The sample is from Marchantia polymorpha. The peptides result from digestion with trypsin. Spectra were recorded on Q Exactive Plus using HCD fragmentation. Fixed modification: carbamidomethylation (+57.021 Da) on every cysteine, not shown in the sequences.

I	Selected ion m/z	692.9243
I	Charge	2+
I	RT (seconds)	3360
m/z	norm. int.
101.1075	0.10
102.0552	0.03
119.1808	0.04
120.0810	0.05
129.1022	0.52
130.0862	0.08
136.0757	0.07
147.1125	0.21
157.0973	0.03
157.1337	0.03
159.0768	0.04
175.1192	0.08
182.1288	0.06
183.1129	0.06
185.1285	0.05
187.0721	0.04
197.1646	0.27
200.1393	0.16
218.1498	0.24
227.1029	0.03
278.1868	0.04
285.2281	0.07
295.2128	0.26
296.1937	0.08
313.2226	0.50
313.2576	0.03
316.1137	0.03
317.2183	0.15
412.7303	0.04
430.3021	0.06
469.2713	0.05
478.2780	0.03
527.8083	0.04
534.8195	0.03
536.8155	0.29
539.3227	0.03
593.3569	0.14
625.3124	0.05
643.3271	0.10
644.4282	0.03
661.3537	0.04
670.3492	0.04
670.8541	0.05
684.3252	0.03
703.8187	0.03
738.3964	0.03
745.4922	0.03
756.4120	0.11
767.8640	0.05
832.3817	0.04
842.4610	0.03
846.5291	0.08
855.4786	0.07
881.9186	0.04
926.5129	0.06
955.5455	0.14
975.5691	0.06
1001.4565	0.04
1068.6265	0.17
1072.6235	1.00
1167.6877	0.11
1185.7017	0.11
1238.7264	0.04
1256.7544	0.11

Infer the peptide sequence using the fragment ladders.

With m/z 692.9243 and charge 2+, the precursor has a neutral mass of 1383.834 Da.

The y ions, taken from the C-terminus, build up from water plus a proton (19.018):
y1 147.1125: +128.0947 = K
y2 218.1498: +71.0373 = A
y3 317.2183: +99.0685 = V
y4 430.3021: +113.0838 = L/I
y6 644.4282: +214.1261 = a gap (could be L/I + T, in either order)
y8 846.5291: +202.1009 = tentatively T + T
y9 975.5691: +129.0400 = E
y10 1072.6235: +97.0544 = P
y11 1185.7017: +113.0782 = L/I
y12 1256.7544: +71.0527 = A
What is left from the last y ion to MH+: 128.09 = K

b series from the N-terminal end, starting value H+ (1.007):
b2 200.1393: +199.1320 = a gap (could be A + K, in either order)
b3 313.2226: +113.0833 = L/I
b5 539.3227: +226.1001 = a gap (could be E + P, in either order)
b? 842.4610: +303.1383 = a gap (could be M(+15.99) + R, in either order)
b? 955.5455: +113.0845 = L/I
b? 1068.6265: +113.0810 = L/I
b? 1167.6877: +99.0612 = V
b? 1238.7264: +71.0387 = A
(MH+ - H2O) less the final b ion: 128.10 = K

Given the precursor mass, the b ion at 842.4610 and the y ion at 644.4282 break bonds that are 101.04 apart: T

Combined: KALPE(202.1009 Da)TLLVAK. These steps give only the mass of each gap. L stands for leucine or isoleucine, which have the same mass.

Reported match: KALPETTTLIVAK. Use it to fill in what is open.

TT weighs 202.095, for the gap of 202.1009.
Calculated mass 1383.834 Da; observed 1383.834 Da.

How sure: near certain, 99%
Ion assignments: 147.1125: y1, 218.1498: y2, 317.2183: y3, 430.3021: y4, 644.4282: y6, 846.5291: y8, 975.5691: y9, 1072.6235: y10, 536.8155: y10++, 1185.7017: y11, 593.3569: y11++, 1256.7544: y12, 200.1393: b2, 313.2226: b3, 539.3227: b5, 842.4610: b8, 955.5455: b9, 478.2780: b9++, 1068.6265: b10, 534.8195: b10++, 1167.6877: b11, 1238.7264: b12, 129.1022: y1-H2O, 130.0862: y1-NH3, 527.8083: y10-H2O++, 182.1288: b2-H2O, 183.1129: b2-NH3, 295.2128: b3-H2O, 296.1937: b3-NH3, 412.7303: b8-H2O++, 469.2713: b9-H2O++, 101.1075: a1, 285.2281: a3, 157.1337: int. AL-CO, 185.1285: int. AL, 227.1029: int. PE, 643.3271: int. PETTTL, 102.0552: imm(E)